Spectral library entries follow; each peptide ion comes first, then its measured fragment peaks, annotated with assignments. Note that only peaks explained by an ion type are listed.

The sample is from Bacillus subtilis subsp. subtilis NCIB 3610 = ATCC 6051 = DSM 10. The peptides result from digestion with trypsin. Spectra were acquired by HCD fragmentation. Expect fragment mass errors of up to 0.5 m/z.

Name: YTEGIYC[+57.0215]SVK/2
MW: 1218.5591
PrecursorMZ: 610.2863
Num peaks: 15
237.1 97 a2+
265.1 35 b2+
333.2 28 y3+
376.1 12 b3-H2O+
493.2 38 y4+
601.5 24 parent-H2O++
656.3 76 y5+
657.4 12 y5+ isotope
769.3 14 y6+
826.4 83 y7+
827.5 22 y7+ isotope
955.4 100 y8+
956.6 26 y8+ isotope
1056.5 31 y9+
1057.5 14 y9+ isotope
Estimated confidence: 0.99

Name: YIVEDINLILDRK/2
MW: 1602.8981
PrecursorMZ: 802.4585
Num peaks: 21
249.2 100 a2+
277.1 63 b2+
303.2 28 y2+
376.1 13 b3+
401.2 4 y3-NH3+
418.2 9 y3+
505.1 4 b4+
531.2 19 y4+
614.9 9 y10++
620.2 9 b5+
644.3 21 y5+
645.3 7 y5+ isotope
664.4 22 y11++
757.4 12 y6+
793.5 5 parent-H2O++
854.4 5 y7-NH3+
871.5 31 y7+
984.5 19 y8+
985.6 8 y8+ isotope
1099.6 26 y9+
1100.6 12 y9+ isotope
Estimated confidence: 0.99

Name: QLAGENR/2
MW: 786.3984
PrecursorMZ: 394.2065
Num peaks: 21
214.2 19 a2+
224.2 17 b2-H2O+
242.1 5 b2+
272.1 7 y2-NH3+
273.7 9 y5++
289.2 28 y2+
295.1 5 b3-H2O+
296.1 7 b3-NH3+
353.1 2 b4-NH3+
385.3 80 parent-H2O++
418.1 12 y3+
457.1 4 y4-H2O+
458.2 6 y4-NH3+
475.2 63 y4+
476.2 6 y4+ isotope
481.1 4 b5-H2O+
529.2 6 y5-NH3+
546.2 100 y5+
547.2 14 y5+ isotope
659.3 12 y6+
660.3 2 y6+ isotope
Estimated confidence: 0.99

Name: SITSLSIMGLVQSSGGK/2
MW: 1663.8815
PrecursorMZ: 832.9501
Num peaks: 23
201.1 47 b2+
261.1 21 y3+
284.2 34 b3-H2O+
302.2 32 b3+
348.1 25 y4+
371.2 61 b4-H2O+
389.2 22 b4+
435.2 49 y5+
474.2 19 a5+
484.2 46 b5-H2O+
502.2 17 b5+
546.2 23 y6-NH3+
563.2 50 y6+
571.2 32 b6-H2O+
589.3 16 b6+
662.2 42 y7+
775.4 23 y8+
963.4 100 y10+
964.6 41 y10+ isotope
1076.4 41 y11+
1077.3 14 y11+ isotope
1163.6 88 y12+
1164.8 21 y12+ isotope
Estimated confidence: 0.99

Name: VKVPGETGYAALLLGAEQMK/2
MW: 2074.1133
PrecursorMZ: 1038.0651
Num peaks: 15
228.1 100 b2+
261.1 17 y2-NH3+
278.2 18 y2+
309.1 27 b3-H2O+
327.2 83 b3+
424.2 19 b4+
535.1 17 y4+
663.3 54 y6+
664.3 17 y6+ isotope
776.2 39 y7+
889.4 29 y8+
890.4 22 y8+ isotope
1002.4 19 b10+ or y9+
1073.5 21 y10+ or b11+
1144.5 29 y11+
Estimated confidence: 0.99